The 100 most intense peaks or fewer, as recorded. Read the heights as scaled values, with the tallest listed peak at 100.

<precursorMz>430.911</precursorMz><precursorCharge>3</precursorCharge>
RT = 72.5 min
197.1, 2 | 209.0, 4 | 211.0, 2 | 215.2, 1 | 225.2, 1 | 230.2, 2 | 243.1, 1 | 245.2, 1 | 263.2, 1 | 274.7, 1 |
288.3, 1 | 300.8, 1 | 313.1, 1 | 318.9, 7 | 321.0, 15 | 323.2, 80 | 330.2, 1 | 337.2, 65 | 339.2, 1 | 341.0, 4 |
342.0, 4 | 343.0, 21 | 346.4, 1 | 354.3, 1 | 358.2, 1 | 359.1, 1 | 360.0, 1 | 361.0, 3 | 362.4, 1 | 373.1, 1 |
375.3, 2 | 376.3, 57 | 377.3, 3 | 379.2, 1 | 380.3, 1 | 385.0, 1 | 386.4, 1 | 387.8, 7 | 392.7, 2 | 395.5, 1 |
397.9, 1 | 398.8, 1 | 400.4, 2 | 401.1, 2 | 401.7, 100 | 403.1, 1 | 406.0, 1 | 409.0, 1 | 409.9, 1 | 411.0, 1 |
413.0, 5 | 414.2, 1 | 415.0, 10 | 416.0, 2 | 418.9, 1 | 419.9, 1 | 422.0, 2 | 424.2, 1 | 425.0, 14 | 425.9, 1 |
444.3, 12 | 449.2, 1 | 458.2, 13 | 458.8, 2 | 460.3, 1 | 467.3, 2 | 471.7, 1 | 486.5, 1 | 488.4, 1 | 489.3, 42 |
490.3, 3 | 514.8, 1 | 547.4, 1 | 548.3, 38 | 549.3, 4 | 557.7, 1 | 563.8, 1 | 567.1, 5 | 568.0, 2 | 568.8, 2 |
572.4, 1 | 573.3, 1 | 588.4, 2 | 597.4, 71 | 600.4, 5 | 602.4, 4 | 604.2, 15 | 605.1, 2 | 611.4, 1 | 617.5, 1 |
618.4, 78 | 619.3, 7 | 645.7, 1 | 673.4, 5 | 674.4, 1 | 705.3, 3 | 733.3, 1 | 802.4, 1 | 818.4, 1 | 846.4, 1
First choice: (ac)-M(ox)SVLSPEIK(tmt) (fair)
Neutral mass: 1289.711 Da
Marked peaks: 401.7: b7^2 or y5^2; 618.4: y3; 337.2: b6^2; 376.3: y1 or b3; 489.3: y2 or b4; 425.0: precursor-H2O^3; 458.2: b8^2 or y6^2; 619.3: y3 iso1; 673.4: b6; 600.4: y3-H2O; 674.4: b6 iso1

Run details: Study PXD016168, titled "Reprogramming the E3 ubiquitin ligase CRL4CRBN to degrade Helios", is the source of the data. Biological source: Homo sapiens. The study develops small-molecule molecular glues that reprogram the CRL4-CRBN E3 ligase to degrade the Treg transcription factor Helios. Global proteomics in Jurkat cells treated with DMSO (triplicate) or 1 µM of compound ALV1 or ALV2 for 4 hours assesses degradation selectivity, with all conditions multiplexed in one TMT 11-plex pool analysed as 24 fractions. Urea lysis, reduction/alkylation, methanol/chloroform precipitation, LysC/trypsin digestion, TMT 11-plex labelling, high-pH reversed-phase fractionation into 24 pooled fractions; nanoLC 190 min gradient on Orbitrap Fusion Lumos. Recorded for this sample: run type: fraction series; strain: Jurkat; material: cells; health: T-cell acute lymphoblastic leukemia cell line; time: 4 hours; tmt channels: vehicle (DMSO) x3, ALV1 1 µM, ALV2 1 µM; fraction: 2. Proteins were digested with trypsin. Run on Orbitrap Fusion Lumos, fragmented with CID. Fragments were measured at unit resolution, so match them within 0.5 m/z.